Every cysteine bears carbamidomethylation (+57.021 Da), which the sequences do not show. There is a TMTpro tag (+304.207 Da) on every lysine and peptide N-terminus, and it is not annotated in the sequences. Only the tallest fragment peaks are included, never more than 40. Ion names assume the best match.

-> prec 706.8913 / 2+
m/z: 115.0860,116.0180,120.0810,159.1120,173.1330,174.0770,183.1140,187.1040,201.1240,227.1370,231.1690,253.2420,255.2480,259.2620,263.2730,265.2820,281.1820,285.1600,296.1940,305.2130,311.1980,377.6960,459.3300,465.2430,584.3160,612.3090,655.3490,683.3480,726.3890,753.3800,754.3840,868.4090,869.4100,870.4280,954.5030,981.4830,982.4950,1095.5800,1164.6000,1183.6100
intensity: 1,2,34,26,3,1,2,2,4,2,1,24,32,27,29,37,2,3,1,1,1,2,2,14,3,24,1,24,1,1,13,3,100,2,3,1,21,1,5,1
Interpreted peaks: 231.17 y2 +VL; 465.24 b1 +C; 612.31 b2 +F; 683.35 b3 +A; 754.38 b4 +A; 869.41 b5 +D; 982.50 b6 +I; 1095.58 b7 +I; 1164.60 b8-H2O; 584.32 a2; 655.35 a3; 726.39 a4; 954.50 a6; 183.11 int(IS-H2O); 201.12 int(IS); 120.08 imm F; 305.21 cleaved tag
Candidate peptides:
1. CFAADIISVL, very high
Modifications: only the fixed ones; Molecular formula: C58[13C]7H106N12[15N]2O18S; Precursor mass error: -1.8 ppm; Matched intensity: 55%; Bond coverage: 8 of 9; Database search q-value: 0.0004; Order taken from the database: V9-L10

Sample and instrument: Organism(s): Cricetulus griseus. Experimental condition: run type: fraction series; strain: CHO-K1 GS; material: cells; extract: tryptic peptides, high pH reversed-phase fraction; fraction: fraction 3. Protease used: trypsin. The peptides were measured on timsTOF Pro.